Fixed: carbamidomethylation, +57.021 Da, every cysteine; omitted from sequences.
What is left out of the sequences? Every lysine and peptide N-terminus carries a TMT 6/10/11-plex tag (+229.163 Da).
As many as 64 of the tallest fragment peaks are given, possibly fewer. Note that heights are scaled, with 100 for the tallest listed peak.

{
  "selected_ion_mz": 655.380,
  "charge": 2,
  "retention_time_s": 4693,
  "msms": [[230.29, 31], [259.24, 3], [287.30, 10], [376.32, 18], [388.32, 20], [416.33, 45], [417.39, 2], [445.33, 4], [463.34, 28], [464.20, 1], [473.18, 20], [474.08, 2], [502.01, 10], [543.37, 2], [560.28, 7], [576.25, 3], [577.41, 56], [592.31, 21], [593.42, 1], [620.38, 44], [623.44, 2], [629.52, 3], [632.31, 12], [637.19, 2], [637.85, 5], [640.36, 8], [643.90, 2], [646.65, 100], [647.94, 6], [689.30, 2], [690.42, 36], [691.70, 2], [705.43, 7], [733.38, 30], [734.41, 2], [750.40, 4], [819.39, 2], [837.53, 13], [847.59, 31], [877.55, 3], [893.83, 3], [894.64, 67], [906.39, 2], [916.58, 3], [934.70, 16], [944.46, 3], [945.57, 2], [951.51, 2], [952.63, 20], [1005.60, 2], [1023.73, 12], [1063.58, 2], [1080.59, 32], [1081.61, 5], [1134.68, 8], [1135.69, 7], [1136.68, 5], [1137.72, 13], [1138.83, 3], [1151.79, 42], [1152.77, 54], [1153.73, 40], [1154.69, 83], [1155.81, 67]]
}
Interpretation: GEGFLNSK (confident, 99%)
Mods: only the fixed ones | Share of listed intensity explained: 55% | Bond coverage: 7 of 7 | Source protein: peptidylprolyl isomerase (PAPYR_6944, A0ABQ8UJG5) | Position in protein: 52-59 | Protein's organism: Paratrimastix pyriformis | Precursor neutral mass: 1308.745 Da | Stretches of unproven order: none
Peak labels: {"259.24": "a1", "287.30": "b1", "376.32": "y1", "388.32": "a2", "416.33": "b2", "417.39": "b2 13C", "463.34": "y2", "464.20": "y2 13C", "473.18": "b3", "474.08": "b3 13C", "560.28": "y3-NH3", "577.41": "y3", "592.31": "a4", "620.38": "b4", "646.65": "prec-H2O²⁺", "690.42": "y4", "705.43": "a5", "733.38": "b5", "734.41": "b5 13C", "837.53": "y5", "847.59": "b6", "877.55": "y6-NH3", "894.64": "y6", "916.58": "b7-H2O", "934.70": "b7", "1005.60": "y7-H2O", "1023.73": "y7"}

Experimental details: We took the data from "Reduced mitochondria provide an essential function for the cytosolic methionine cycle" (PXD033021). The sample analysed here came from Paratrimastix pyriformis. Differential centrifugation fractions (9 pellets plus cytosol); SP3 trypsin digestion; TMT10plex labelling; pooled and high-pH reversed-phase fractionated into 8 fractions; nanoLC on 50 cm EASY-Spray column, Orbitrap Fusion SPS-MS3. Sample details: material: cells; tmt channels: differential centrifugation subcellular fractions (LOPIT). Digest: trypsin. Data were collected with CID fragmentation on Orbitrap Fusion. MS2 resolution: low (0.5 m/z tolerance).